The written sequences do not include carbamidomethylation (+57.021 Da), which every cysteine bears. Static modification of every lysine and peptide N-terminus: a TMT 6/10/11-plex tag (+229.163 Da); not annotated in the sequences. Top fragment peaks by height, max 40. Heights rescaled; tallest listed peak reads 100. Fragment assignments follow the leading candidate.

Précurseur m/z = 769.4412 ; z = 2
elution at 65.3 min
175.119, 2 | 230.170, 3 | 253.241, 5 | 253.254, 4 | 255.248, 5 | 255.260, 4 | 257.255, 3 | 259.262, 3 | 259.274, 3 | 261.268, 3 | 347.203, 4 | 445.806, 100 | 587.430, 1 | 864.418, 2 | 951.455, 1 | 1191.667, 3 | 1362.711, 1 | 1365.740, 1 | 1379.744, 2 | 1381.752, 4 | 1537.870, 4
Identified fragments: 175.119 y1, 347.203 y3, 864.418 y8, 951.455 y9, 587.430 b1, 1191.667 b7, 1537.870 parent, 230.170 tag ion
Putative IDs:
1. KSPTFGDATR (confidence 0.90)
Mods: only the fixed ones | Elemental formula: C62[13C]8H114N16[15N]2O20 | Mass error: +0.8 ppm | Share of listed intensity explained: 13% | Backbone bonds with an ion: 4 of 9 | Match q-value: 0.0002 | Observed mass: 1536.868 Da | Residues whose order the peaks leave open: P3-D7, A8-T9

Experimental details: The sample was prepared from Mytilus galloprovincialis. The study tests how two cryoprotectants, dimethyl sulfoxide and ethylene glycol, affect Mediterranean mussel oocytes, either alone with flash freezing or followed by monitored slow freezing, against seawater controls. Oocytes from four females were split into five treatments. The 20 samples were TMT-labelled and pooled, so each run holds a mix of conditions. Sample details: material: oocytes; multiplexed conditions: seawater control, DMSO 1.5 M, ethylene glycol 1.5 M, each cryoprotectant with flash freezing or monitored slow freezing; fraction: 6. The protease used was trypsin. Spectrometer: LTQ Orbitrap Elite.